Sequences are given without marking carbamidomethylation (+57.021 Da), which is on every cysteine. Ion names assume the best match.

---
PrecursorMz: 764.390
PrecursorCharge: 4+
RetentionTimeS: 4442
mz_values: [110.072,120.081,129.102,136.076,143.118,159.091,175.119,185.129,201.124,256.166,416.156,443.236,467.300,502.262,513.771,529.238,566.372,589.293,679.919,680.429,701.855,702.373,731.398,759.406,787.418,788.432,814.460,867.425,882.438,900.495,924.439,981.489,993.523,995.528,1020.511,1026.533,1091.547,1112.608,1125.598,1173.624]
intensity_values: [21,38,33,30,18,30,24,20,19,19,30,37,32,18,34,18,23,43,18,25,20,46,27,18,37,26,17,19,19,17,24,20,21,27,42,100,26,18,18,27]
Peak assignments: 175.119 [y1] | 443.236 [y4] | 814.460 [y7] | 1026.533 [y9] | 513.771 [y9^2+] | 1125.598 [y10] | 701.855 [y12^2+] | 924.439 [y16^2+] | 416.156 [b3] | 529.238 [b4] | 882.438 [b8] | 995.528 [b9] | 136.076 [immonium Y] | 159.091 [immonium W]
Assignment: [Carbamyl]-GEWIKPGAIVIDCGINYVPDDKKPNGR, 0.90
Modified residues: carbamylation on the N-terminus
Elemental formula: C135H212N38O41S
Monoisotopic mass: 3053.5393 Da
Explained intensity: 39%
Backbone bonds with an ion: 11 of 26
Protein match: C-1-tetrahydrofolate synthase, cytoplasmic (MTHFD1, P11586)
Residues: 224-250
Organism: Homo sapiens
Precursor neutral mass: 3053.531 Da
Order not fixed by the main ion series: G1-W3, K5-A8, V10-I11, D12-I15, N16-Y17, P19-D20, D21-K23, P24-G26

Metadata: Sample species: Homo sapiens. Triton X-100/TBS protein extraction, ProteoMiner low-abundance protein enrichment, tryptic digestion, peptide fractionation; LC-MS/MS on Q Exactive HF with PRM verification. Sample details: material: liver tissue; method: LC-MS/MS, Q Exactive HF. Digestion: trypsin. The method of fragmentation was HCD.